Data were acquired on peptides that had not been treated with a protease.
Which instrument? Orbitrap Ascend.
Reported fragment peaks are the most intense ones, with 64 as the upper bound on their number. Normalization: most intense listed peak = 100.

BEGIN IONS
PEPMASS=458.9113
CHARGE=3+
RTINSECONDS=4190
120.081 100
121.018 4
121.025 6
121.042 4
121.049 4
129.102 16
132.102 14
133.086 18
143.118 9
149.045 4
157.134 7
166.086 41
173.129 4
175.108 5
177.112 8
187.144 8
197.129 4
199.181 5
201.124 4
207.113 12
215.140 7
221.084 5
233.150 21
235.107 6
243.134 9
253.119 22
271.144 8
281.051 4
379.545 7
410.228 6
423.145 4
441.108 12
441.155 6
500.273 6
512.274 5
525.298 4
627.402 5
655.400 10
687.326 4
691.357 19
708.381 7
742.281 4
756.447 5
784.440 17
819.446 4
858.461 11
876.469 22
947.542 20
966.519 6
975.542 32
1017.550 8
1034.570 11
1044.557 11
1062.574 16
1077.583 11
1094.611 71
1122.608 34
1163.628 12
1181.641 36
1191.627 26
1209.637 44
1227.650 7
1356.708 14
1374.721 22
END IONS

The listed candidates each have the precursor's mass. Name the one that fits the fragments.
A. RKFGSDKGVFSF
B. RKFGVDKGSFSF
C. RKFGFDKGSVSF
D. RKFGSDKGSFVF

Option A.

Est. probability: 99%
Fragment matches: 166.09 = y1, 253.12 = y2, 691.36 = b6, 819.45 = b7, 410.23 = b7(2+), 876.47 = b8, 975.54 = b9, 1122.61 = b10, 1209.64 = b11, 235.11 = y2-H2O, 858.46 = b8-H2O, 1191.63 = b11-H2O, 947.54 = a9, 1094.61 = a10, 1181.64 = a11, 1374.72 = prec, 120.08 = imm(F)